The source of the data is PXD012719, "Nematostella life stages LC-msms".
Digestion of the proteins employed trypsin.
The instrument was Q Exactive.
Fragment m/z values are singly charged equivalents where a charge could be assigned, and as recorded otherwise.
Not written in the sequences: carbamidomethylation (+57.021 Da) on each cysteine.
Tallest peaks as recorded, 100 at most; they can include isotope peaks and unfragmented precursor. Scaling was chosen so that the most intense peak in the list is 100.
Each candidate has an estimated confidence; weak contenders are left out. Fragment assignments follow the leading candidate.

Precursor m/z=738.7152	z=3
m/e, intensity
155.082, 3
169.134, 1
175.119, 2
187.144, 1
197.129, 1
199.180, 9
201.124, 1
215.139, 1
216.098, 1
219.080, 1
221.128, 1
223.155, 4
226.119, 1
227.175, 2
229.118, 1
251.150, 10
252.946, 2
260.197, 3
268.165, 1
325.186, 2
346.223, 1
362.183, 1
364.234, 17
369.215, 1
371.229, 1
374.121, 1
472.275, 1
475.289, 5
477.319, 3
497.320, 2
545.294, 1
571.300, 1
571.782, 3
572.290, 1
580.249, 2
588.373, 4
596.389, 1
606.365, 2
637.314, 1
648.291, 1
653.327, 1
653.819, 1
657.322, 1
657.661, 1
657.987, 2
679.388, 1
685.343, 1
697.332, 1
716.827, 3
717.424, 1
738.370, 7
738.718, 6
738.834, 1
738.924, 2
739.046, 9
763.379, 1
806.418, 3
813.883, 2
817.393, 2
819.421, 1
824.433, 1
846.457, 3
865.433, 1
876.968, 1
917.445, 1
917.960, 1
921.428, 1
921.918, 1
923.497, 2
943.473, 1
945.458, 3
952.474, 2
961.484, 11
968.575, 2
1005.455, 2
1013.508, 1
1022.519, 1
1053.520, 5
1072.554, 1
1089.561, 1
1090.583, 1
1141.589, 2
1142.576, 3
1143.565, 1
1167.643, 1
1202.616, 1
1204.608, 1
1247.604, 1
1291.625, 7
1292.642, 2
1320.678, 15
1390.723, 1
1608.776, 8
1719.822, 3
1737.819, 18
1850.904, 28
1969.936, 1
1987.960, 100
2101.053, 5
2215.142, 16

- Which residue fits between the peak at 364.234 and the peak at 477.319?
  The difference is 113.085, which corresponds to leucine or isoleucine (L/I), residue mass 113.084.

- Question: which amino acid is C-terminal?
  K (lysine).

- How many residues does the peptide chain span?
  Residues: 19.

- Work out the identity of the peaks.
  199.180 = a2; 201.124 = internal-IS; 216.098 = internal-SQ; 219.080 = internal-SM; 223.155 = internal-IH-CO; 227.175 = b2; 251.150 = internal-IH; 260.197 = y2; 346.223 = b3-H2O; 364.234 = b3; 371.229 = y3-NH3; 374.121 = internal-DEE; 475.289 = y4; 477.319 = b4; 545.294 = y9 2+; 588.373 = y5; 606.365 = b5; 637.314 = y11-H2O 2+; 738.718 = precursor 3+; 806.418 = b7-H2O; 813.883 = b14 2+; 824.433 = b7; 846.457 = y7; 917.445 = y16-NH3 2+; 923.497 = b8; 943.473 = y8-H2O; 961.484 = y8; 1072.554 = y9-NH3; 1204.608 = y10; 1608.776 = y14; 1719.822 = y15-H2O; 1737.819 = y15; 1850.904 = y16; 1969.936 = y17-H2O; 1987.960 = y17; 2101.053 = y18

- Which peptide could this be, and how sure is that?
  IIHLESMVSDKDEEISQLK
Confidence: 99%
Lower-ranked matches: -

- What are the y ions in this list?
  y2, y4, y5, y7, y8, y9, y10, y14, y15, y16, y17 and y18.

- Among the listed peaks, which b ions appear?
  b2, b3, b4, b5, b7, b8 and b14.